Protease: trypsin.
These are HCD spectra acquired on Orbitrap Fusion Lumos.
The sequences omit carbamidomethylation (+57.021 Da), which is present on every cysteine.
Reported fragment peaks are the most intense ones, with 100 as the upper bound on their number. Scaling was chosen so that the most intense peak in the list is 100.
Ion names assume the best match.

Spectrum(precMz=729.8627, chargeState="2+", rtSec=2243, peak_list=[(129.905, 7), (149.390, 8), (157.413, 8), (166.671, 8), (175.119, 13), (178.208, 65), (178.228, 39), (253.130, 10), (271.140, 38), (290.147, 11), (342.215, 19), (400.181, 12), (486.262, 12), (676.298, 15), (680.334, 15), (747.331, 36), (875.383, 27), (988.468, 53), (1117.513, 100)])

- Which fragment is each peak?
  [(1117.513, "y(9)"), (988.468, "y(8)"), (747.331, "y(6)"), (875.383, "y(7)"), (342.215, "b(2)"), (676.298, "y(5)"), (680.334, "y(10)^2"), (175.119, "y(1)"), (290.147, "y(2)")]

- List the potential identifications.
  1. VK(+114.04)ELQAEQEDR - near certain

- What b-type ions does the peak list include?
  b2.

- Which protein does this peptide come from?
  Vigilin (HDLBP, Q00341), residues 1038 to 1048.